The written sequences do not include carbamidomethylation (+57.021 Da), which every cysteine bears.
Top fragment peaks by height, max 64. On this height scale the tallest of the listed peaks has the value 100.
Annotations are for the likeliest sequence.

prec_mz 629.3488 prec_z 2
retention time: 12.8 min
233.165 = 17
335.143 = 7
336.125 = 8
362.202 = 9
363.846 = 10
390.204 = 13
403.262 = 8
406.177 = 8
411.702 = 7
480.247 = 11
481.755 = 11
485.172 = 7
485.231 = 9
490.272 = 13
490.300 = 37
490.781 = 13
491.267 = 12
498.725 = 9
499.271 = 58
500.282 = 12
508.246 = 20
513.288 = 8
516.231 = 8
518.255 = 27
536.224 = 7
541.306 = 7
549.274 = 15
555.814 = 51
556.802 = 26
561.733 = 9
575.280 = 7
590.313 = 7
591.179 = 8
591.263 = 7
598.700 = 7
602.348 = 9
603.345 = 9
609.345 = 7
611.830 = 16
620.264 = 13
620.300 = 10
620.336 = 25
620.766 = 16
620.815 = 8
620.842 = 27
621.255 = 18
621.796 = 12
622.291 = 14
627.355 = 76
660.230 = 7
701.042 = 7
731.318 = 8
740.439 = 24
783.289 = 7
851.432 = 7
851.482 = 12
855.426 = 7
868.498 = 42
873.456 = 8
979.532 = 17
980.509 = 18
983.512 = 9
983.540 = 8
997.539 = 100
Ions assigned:
233.165  a2
362.202  a3
390.204  b3
403.262  y3
490.272  y8-H2O^2+
490.300  y4
499.271  y8^2+
508.246  internal EQIH
518.255  b4
555.814  y9^2+
609.345  y5-H2O
620.336  p-H2O^2+
620.842  p-NH3^2+
627.355  y5
740.439  y6
851.482  y7-NH3
855.426  b7
868.498  y7
979.532  y8-H2O
980.509  y8-NH3
983.512  b8
997.539  y8
Candidates: {"FIEQIHSQKK": "99%"}
Error: -3.7 ppm
Neutral mass: 1256.683 Da
Residues whose order the peaks leave open: none

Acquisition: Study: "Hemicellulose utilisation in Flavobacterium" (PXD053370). The sample comes from Flavobacterium sp. F52. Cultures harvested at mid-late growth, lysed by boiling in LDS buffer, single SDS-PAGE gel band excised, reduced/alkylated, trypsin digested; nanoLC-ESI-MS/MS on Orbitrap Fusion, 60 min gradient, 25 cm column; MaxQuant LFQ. Sample details: strain: DSM2064 (UW101); material: whole cells; medium: minimal A medium with glucose. enzyme=trypsin. Instrument = Orbitrap Fusion.